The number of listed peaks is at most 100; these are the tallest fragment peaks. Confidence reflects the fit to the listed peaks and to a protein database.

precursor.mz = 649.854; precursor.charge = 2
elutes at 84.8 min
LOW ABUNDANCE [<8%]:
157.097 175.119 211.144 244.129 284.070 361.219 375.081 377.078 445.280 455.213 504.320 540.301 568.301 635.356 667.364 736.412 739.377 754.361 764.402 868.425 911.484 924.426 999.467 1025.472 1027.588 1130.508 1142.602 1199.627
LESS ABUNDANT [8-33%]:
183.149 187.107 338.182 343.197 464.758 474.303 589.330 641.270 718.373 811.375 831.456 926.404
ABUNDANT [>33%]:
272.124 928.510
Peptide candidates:
- VGDVPLEDIVSR: confident
Molecular formula: C56H95N15O20
Intensity explained: 68%
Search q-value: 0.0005
Protein: Apolipoprotein B-100 (LOC106571178, A0A1S3M854)
Position in protein: 3171-3182
Residues the ladder does not order: V10-S11
Peak labels:
y1+ +R 175.119
y3+ +VS 361.219
y4+ +I 474.303
y5+ +D 589.330
y6+ +E 718.373
y7+ +L 831.456
y8+ +P 928.510
y8++ 464.758
y10+ +DV 1142.602
y11+ +G 1199.627
b2+ +VG 157.097
b3+ +D 272.124
y8-NH3+ 911.484
a3+ 244.129
int(PL-CO) 183.149
int(VS) 187.107
int(PL) 211.144
int(PLED) 455.213
int(PLEDI) 568.301
int(PLEDIV) 667.364

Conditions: The sample was sourced from Salmo salar. Cleavage enzyme: trypsin. Run on Q Exactive.